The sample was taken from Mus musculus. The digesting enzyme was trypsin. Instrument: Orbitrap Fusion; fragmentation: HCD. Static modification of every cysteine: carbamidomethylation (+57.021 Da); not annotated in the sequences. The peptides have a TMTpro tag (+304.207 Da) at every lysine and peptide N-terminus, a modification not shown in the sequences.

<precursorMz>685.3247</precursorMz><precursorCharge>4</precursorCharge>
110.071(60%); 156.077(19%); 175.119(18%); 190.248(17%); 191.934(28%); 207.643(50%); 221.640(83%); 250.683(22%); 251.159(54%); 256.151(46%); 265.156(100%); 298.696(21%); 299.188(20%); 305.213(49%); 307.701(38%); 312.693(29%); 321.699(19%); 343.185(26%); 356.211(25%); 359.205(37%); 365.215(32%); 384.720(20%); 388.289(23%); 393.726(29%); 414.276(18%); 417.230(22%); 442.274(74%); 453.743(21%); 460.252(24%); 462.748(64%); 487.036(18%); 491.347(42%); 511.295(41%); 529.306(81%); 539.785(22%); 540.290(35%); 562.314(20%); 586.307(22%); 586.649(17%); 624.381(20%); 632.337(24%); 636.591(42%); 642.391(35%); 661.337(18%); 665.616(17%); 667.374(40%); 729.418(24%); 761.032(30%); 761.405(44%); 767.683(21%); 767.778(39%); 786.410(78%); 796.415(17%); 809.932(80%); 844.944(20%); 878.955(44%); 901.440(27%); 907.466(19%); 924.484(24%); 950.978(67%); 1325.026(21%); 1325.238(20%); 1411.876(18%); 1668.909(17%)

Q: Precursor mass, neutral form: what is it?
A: With 1.00728 as the proton mass, (m/z − 1.00728) × 4 = 2737.270 Da.

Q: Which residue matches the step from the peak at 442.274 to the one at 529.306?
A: Here the gap is 87.032, a match for serine (S) with its residue mass of 87.032.

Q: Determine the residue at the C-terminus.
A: Arginine [R].

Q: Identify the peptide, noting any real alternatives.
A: HSLSGS(+79.97)S(+79.97)PGMKDTPQTPSR - fairly high, 85%; HSLS(+79.97)GSS(+79.97)PGMKDTPQTPSR - very low, 10%
The fragments leave the site open.

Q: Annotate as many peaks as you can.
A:
* 110.071 = imm(H)
* 175.119 = y1
* 221.640 = b1^2
* 256.151 = b2-H2O^2
* 265.156 = b2^2
* 305.213 = intact tag
* 312.693 = b3-H2O^2
* 321.699 = b3^2
* 343.185 = y6^2
* 356.211 = b4-H2O^2
* 359.205 = y3
* 365.215 = b4^2
* 384.720 = b5-H2O^2
* 393.726 = b5^2
* 414.276 = a1
* 442.274 = b1
* 460.252 = y4
* 511.295 = b2-H2O
* 529.306 = b2
* 540.290 = y12^3
* 624.381 = b3-H2O
* 642.391 = b3
* 667.374 = y9^2
* 729.418 = b4
* 761.405 = y11^2
* 786.410 = y7
* 809.932 = y12^2
* 901.440 = y8

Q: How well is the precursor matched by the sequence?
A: Taking 685.3271 as the calculated m/z, the error equals -3.5 ppm.

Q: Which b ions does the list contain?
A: b1, b2, b3, b4 and b5.

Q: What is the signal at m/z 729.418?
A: m/z 729.418 represents b4, namely the first 4 residues (HSLS), charge 1+.